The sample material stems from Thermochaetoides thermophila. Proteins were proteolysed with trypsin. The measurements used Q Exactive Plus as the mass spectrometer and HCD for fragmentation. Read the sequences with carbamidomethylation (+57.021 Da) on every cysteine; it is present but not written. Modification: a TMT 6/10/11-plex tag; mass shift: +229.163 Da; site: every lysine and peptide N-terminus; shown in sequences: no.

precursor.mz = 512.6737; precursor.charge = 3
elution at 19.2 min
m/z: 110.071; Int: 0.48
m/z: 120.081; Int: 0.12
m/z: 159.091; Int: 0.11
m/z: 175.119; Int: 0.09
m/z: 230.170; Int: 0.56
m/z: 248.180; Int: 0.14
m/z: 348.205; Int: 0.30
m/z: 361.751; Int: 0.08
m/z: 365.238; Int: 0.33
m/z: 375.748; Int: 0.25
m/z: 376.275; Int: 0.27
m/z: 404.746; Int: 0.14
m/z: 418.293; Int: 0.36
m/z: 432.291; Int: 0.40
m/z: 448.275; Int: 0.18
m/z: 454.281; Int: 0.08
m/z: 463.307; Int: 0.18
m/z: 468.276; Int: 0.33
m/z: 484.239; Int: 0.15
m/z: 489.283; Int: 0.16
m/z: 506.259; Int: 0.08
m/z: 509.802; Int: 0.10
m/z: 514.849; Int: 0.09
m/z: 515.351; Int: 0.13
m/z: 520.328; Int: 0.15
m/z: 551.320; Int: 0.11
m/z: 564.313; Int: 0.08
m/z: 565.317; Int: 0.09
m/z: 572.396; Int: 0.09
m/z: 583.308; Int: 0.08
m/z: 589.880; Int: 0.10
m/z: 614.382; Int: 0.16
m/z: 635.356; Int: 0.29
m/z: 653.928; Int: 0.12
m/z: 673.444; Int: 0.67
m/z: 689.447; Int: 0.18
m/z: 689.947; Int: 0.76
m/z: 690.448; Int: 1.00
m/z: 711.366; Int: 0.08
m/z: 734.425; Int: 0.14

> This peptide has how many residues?
A total of 7 residues.

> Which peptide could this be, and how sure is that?
YKIPLSK 0.99

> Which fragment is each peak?
376.275 y1, 463.307 y2, 673.444 y4, 572.396 y6++, 375.748 b2++, 432.291 b3++, 365.238 a1, 230.170 cleaved tag

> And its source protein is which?
SH3b domain-containing protein (CTHT_0004310, G0RZV2, Chaetomium thermophilum), residues 148 to 154.